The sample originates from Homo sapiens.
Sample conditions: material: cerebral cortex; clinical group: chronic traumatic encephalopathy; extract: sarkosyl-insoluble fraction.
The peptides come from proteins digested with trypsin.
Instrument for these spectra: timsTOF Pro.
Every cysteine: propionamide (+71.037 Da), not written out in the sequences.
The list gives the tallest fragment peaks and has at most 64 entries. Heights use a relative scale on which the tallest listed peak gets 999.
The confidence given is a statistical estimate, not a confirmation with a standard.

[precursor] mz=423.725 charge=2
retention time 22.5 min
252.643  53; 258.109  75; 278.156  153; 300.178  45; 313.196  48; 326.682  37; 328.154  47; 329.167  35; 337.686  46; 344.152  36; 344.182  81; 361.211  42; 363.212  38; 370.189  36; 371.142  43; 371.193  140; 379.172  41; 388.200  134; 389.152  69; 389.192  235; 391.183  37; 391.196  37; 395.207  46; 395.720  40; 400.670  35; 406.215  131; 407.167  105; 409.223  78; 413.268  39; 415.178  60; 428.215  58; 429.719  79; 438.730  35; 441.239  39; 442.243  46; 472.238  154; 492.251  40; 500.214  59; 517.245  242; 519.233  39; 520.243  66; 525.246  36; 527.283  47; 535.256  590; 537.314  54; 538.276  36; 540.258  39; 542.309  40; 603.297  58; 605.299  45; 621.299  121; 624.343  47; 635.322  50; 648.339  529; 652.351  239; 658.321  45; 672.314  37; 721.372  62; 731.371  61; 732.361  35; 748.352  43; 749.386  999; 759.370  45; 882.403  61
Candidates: {"PTIEQMK": 0.99}
Theoretical neutral mass: 845.4317 Da
Explained intensity: 57%
Bonds covered: 5 of 6
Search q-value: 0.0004
Protein match: Mitogen-activated protein kinase 1 (MAPK1, P28482)
Position in protein: 93-99
Specificity: one end was not made by the enzyme
Peak labels:
258.109,EQ internal
278.156,y2
344.182,TIE internal
371.142,EQM-H2O internal
371.193,IEQ internal
388.200,y3-H2O
389.152,EQM internal
389.192,y3-NH3
406.215,y3
441.239,b4
517.245,y4-H2O
535.256,y4
648.339,y5
731.371,y6-H2O
732.361,y6-NH3
749.386,y6